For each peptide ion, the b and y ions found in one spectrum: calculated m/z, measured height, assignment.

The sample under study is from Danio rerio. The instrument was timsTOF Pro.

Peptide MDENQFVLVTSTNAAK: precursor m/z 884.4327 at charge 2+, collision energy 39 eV
218.150 ... 30 (y2) | 247.075 ... 44 (b2) | 289.187 ... 18 (y3) | 376.117 ... 37 (b3) | 403.230 ... 22 (y4) | 490.160 ... 70 (b4)
504.278 ... 29 (y5) | 591.310 ... 52 (y6) | 618.219 ... 17 (b5) | 692.357 ... 34 (y7) | 765.287 ... 31 (b6) | 791.426 ... 100 (y8)
864.356 ... 48 (b7) | 904.510 ... 39 (y9) | 977.440 ... 31 (b8) | 1003.578 ... 40 (y10) | 1076.508 ... 19 (b9) | 1150.647 ... 16 (y11)

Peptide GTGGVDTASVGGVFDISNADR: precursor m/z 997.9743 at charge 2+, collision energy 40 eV
216.098 ... 26 (b3) | 273.119 ... 35 (b4) | 290.146 ... 28 (y2) | 361.183 ... 27 (y3) | 372.188 ... 63 (b5) | 475.226 ... 38 (y4)
487.215 ... 40 (b6) | 562.258 ... 100 (y5) | 588.262 ... 25 (b7) | 659.299 ... 61 (b8) | 675.342 ... 70 (y6) | 746.332 ... 32 (b9)
790.369 ... 14 (y7) | 845.400 ... 18 (b10) | 902.421 ... 22 (b11) | 937.437 ... 23 (y8) | 959.443 ... 22 (b12) | 1036.506 ... 26 (y9)
1058.511 ... 16 (b13) | 1093.527 ... 16 (y10) | 1150.549 ... 30 (y11) | 1205.580 ... 12 (b14) | 1249.617 ... 16 (y12) | 1320.607 ... 18 (b15)
1336.649 ... 14 (y13) | 1407.686 ... 4 (y14) | 1433.691 ... 19 (b16) | 1508.734 ... 5 (y15) | 1623.761 ... 4 (y16) | 1634.766 ... 9 (b18)

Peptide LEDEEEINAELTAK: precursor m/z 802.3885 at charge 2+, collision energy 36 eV
243.134 ... 13 (b2) | 319.198 ... 100 (y3) | 358.161 ... 77 (b3) | 432.282 ... 68 (y4) | 487.203 ... 14 (b4) | 561.324 ... 30 (y5)
616.246 ... 56 (b5) | 632.361 ... 92 (y6) | 745.289 ... 58 (b6) | 746.404 ... 72 (y7) | 858.373 ... 15 (b7) | 859.488 ... 45 (y8)
988.531 ... 28 (y9) | 1117.573 ... 31 (y10) | 1361.643 ... 30 (y12)

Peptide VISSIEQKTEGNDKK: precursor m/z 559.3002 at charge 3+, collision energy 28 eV
213.160 ... 11 (b2) | 275.208 ... 19 (y2) | 300.192 ... 6 (b3) | 387.224 ... 5 (b4) | 390.235 ... 10 (y3) | 396.198 ... 8 (y7 2+)
460.246 ... 7 (y8 2+) | 504.278 ... 18 (y4) | 524.275 ... 13 (y9 2+) | 561.299 ... 14 (y5) | 588.796 ... 21 (y10 2+) | 645.338 ... 5 (y11 2+)
688.854 ... 20 (y12 2+) | 690.342 ... 16 (y6) | 732.370 ... 100 (y13 2+) | 757.409 ... 9 (b7) | 788.912 ... 11 (y14 2+) | 791.389 ... 26 (y7)
919.484 ... 11 (y8) | 1047.543 ... 6 (y9) | 1176.585 ... 11 (y10)

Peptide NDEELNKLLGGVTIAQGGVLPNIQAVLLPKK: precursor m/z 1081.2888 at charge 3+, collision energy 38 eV
372.261 ... 88 (y3) | 485.345 ... 61 (y4) | 488.162 ... 22 (b4) | 601.246 ... 24 (b5) | 610.890 ... 26 (y11 2+) | 667.432 ... 49 (y12 2+)
692.359 ... 100 (b13 2+) | 697.497 ... 25 (y6) | 748.901 ... 25 (b14 2+) | 768.534 ... 10 (y7) | 773.988 ... 25 (y15 2+) | 784.420 ... 67 (b15 2+)
843.384 ... 56 (b7) | 876.960 ... 22 (b17 2+) | 905.471 ... 29 (b18 2+) | 955.005 ... 11 (b19 2+) | 956.468 ... 20 (b8) | 1011.547 ... 39 (b20 2+)
1087.157 ... 24 (y22 2+) | 1126.574 ... 24 (b10) | 1173.637 ... 10 (b23 2+) | 1200.241 ... 83 (y24 2+) | 1220.772 ... 11 (y11)

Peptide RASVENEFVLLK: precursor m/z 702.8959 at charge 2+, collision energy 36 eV
228.146 ... 13 (b2) | 260.197 ... 52 (y2) | 315.178 ... 21 (b3) | 373.281 ... 100 (y3) | 414.246 ... 43 (b4) | 472.349 ... 83 (y4)
543.289 ... 11 (b5) | 619.418 ... 36 (y5) | 657.331 ... 29 (b6) | 748.460 ... 22 (y6) | 786.374 ... 23 (b7) | 862.503 ... 42 (y7)
933.442 ... 38 (b8) | 1032.511 ... 52 (b9) | 1145.595 ... 53 (b10)

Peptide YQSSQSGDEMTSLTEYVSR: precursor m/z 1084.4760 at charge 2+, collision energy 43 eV
292.129 ... 100 (b2) | 361.219 ... 7 (y3) | 379.161 ... 44 (b3) | 466.193 ... 22 (b4) | 524.283 ... 67 (y4) | 594.252 ... 30 (b5)
653.325 ... 16 (y5) | 681.284 ... 25 (b6) | 738.305 ... 33 (b7) | 754.373 ... 24 (y6) | 853.332 ... 48 (b8) | 867.457 ... 17 (y7)
954.489 ... 23 (y8) | 982.375 ... 32 (b9) | 1055.537 ... 27 (y9) | 1113.415 ... 21 (b10) | 1186.577 ... 31 (y10) | 1214.463 ... 9 (b11)
1414.579 ... 16 (b13) | 1430.647 ... 8 (y12) | 1515.627 ... 27 (b14)

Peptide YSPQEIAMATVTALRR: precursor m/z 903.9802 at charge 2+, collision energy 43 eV
251.103 ... 16 (b2) | 331.220 ... 80 (y2) | 476.214 ... 18 (b4) | 515.341 ... 44 (y4) | 605.257 ... 58 (b5) | 616.389 ... 45 (y5)
715.457 ... 36 (y6) | 718.341 ... 16 (b6) | 789.378 ... 100 (b7) | 816.505 ... 49 (y7) | 887.542 ... 53 (y8) | 920.418 ... 89 (b8)
1018.583 ... 45 (y9) | 1089.620 ... 64 (y10) | 1202.704 ... 18 (y11) | 1331.746 ... 56 (y12)

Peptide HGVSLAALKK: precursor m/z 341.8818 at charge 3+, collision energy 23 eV
195.088 ... 39 (b2) | 265.687 ... 21 (y5 2+) | 275.208 ... 22 (y2) | 294.156 ... 49 (b3) | 381.188 ... 69 (b4) | 388.292 ... 10 (y3)
415.279 ... 20 (y8 2+) | 459.329 ... 100 (y4) | 494.272 ... 68 (b5) | 530.366 ... 40 (y5) | 565.309 ... 37 (b6) | 636.346 ... 20 (b7)
730.482 ... 7 (y7)

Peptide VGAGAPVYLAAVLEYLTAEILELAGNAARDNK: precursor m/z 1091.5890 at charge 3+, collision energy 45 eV
285.156 ... 80 (b4) | 356.193 ... 34 (b5) | 552.314 ... 75 (b7) | 674.358 ... 61 (y6) | 715.377 ... 69 (b8) | 828.461 ... 38 (b9)
899.499 ... 67 (b10) | 916.460 ... 100 (y9) | 981.518 ... 36 (y18 2+) | 1069.604 ... 14 (b12) | 1187.634 ... 14 (y22 2+)

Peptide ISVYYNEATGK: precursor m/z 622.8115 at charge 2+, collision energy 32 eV
201.123 ... 26 (b2) | 204.134 ... 27 (y2) | 305.182 ... 38 (y3) | 376.219 ... 28 (y4) | 463.255 ... 18 (b4) | 505.262 ... 23 (y5)
619.305 ... 80 (y6) | 626.318 ... 6 (b5) | 740.361 ... 35 (b6) | 782.368 ... 100 (y7) | 869.404 ... 17 (b7) | 945.431 ... 65 (y8)
1044.500 ... 23 (y9) | 1098.510 ... 28 (b10) | 1131.532 ... 47 (y10)

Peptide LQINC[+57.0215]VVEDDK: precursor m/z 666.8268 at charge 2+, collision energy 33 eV
242.150 ... 39 (b2) | 262.140 ... 21 (y2) | 355.234 ... 47 (b3) | 377.167 ... 62 (y3) | 469.277 ... 28 (b4) | 506.209 ... 73 (y4)
605.278 ... 100 (y5) | 704.346 ... 62 (y6) | 728.376 ... 30 (b6) | 864.377 ... 29 (y7) | 956.487 ... 9 (b8) | 978.420 ... 90 (y8)
1091.504 ... 49 (y9) | 1186.541 ... 62 (b10) | 1219.562 ... 25 (y10)